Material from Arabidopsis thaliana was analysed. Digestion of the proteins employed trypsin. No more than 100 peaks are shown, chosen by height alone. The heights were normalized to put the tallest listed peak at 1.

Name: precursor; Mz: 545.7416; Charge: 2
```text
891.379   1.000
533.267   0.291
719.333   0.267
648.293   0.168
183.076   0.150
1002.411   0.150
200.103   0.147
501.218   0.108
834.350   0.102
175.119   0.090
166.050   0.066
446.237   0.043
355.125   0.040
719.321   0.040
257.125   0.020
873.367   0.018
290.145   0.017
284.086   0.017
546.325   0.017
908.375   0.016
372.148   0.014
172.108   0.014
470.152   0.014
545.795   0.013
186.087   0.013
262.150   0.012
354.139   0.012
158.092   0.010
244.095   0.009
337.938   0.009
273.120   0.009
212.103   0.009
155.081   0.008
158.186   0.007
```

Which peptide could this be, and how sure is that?
AQGDADSGVDR
Reliability: very high
Alternatives: none

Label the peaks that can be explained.
y1-NH3 (158.092) | a2 (172.108) | y1 (175.119) | b2-NH3 (183.076) | internal QG (186.087) | b2 (200.103) | internal GDA (244.095) | b3 (257.125) | y2-NH3 (273.120) | y2 (290.145) | b4-H2O (354.139) | b4-NH3 (355.125) | b4 (372.148) | y4 (446.237) | y10-H2O++ (501.218) | y5 (533.267) | y6 (648.293) | y7 (719.333) | y8 (834.350) | y9-H2O (873.367) | y9 (891.379) | y10-NH3 (1002.411)

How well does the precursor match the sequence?
0.0 ppm, based on a calculated m/z of 545.7416.

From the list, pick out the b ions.
b2, b3 and b4.

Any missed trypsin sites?
It has none.

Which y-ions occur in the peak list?
y1, y2, y4, y5, y6, y7, y8 and y9.